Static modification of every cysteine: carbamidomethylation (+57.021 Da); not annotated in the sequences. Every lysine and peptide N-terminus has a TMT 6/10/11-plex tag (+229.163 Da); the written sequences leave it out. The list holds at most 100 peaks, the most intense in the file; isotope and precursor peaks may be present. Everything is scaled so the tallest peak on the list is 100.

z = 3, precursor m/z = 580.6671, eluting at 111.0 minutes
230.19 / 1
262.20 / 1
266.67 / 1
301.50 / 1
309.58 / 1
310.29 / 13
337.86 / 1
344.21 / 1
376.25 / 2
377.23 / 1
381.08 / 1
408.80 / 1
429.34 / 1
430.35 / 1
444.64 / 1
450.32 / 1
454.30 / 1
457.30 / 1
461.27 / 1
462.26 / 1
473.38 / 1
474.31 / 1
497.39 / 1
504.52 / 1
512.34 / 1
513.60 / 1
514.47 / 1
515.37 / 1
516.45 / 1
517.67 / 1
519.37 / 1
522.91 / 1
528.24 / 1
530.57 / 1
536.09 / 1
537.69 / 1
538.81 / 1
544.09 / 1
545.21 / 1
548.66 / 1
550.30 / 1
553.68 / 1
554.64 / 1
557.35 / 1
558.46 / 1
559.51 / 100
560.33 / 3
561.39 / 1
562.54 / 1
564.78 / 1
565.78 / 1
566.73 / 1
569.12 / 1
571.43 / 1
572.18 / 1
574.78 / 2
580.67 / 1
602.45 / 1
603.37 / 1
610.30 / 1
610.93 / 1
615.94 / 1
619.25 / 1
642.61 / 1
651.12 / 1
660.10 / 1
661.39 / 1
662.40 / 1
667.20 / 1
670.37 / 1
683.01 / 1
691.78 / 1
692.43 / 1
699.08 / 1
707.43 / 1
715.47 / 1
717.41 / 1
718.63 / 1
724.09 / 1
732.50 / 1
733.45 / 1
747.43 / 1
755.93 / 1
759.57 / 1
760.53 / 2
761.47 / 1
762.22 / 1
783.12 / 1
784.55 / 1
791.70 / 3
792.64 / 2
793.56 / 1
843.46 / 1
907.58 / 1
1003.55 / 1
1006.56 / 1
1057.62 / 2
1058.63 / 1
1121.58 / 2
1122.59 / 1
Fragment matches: 310.29 y_3^2+, 760.53 b_5, 761.47 b_5 isotope, 1121.58 b_8, 1122.59 b_8 isotope
ID: NIGFVM(ox)VDSRK - 0.90
Modifications: oxidation on M6
Formula: C71[13C]8H132N18[15N]2O21S
Mass error: -0.6 ppm
Explained intensity: 11%
Bond coverage: 2 of 10
Protein's organism: Mus musculus

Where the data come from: The material is from Mus musculus. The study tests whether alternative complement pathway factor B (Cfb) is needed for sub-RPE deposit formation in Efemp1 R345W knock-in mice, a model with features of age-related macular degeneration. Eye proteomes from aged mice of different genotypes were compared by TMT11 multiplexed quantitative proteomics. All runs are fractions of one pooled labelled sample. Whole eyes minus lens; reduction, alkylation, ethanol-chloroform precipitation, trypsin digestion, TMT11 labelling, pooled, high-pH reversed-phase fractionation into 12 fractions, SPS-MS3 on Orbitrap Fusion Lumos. Proteolysis: trypsin. Fragmentation by CID; spectra measured on Orbitrap Fusion Lumos. Fragments were measured at unit resolution, so match them within 0.5 m/z.